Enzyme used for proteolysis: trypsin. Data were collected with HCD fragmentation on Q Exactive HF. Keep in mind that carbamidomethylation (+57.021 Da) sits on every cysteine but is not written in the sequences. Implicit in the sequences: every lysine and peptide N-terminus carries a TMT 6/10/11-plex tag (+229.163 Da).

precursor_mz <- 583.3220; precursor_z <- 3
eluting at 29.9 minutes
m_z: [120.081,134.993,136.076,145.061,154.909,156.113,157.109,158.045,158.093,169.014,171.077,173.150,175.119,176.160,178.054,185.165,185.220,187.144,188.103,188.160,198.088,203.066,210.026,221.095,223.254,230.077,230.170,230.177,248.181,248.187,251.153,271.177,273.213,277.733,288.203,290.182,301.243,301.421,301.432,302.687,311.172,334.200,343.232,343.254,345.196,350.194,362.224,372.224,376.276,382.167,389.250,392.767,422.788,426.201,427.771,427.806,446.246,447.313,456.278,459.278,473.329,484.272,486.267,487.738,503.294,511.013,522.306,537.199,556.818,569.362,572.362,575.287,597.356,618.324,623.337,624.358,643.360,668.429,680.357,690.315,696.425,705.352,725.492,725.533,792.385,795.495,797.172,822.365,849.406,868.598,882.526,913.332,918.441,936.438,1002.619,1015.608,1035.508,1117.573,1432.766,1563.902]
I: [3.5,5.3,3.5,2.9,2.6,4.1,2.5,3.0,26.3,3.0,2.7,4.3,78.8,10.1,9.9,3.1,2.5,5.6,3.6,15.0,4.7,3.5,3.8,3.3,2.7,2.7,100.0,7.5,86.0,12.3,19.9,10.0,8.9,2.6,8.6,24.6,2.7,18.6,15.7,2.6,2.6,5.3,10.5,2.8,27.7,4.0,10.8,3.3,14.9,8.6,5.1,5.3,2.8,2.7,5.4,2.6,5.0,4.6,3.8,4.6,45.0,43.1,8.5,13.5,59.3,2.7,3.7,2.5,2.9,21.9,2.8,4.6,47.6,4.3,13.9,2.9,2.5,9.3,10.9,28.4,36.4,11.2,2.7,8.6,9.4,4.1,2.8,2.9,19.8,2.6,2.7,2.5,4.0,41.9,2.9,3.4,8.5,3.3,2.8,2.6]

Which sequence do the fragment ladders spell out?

From precursor m/z 583.3220 and charge 3+, the neutral mass comes to 1746.944 Da.

In the y series, reading runs from the C-terminus and begins at water plus a proton (19.018):
y1 175.119: +156.101 = R
y2 288.203: +113.084 = L/I
y3 389.250: +101.047 = T
y4 503.294: +114.044 = N
y5 618.324: +115.030 = D
y6 705.352: +87.028 = S
y7 792.385: +87.033 = S
y8 849.406: +57.021 = G
y9 936.438: +87.032 = S
y10 1035.508: +99.070 = V
Step from the final y ion to the whole peptide (MH+): 712.44 = an unread stretch

Sequence with mass gaps: (712.44 Da)VSGSSDNTLR. Read L as L or I.

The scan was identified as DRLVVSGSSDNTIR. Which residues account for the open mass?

[TMT6plex]-DRLV accounts for the 712.44 gap (calc. 712.443).
The whole peptide comes to 1746.943 Da, against 1746.944 measured.

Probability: 0.99
Peak identities:
145.061,int SG
157.109,y1-H2O
158.093,y1-NH3
175.119,y1
203.066,int SD
230.077,int DN
230.170,tag ion
251.153,b2(2+)
271.177,y2-NH3
288.203,y2
345.196,b1
372.224,y3-NH3
389.250,y3
484.272,b2-NH3
486.267,y4-NH3
503.294,y4
522.306,b8(2+)
556.818,b9-H2O(2+)
597.356,b3-NH3
618.324,y5
623.337,b10(2+)
680.357,b11(2+)
696.425,b4-NH3
705.352,y6
792.385,y7
795.495,b5-NH3
849.406,y8
882.526,b6-NH3
936.438,y9
1035.508,y10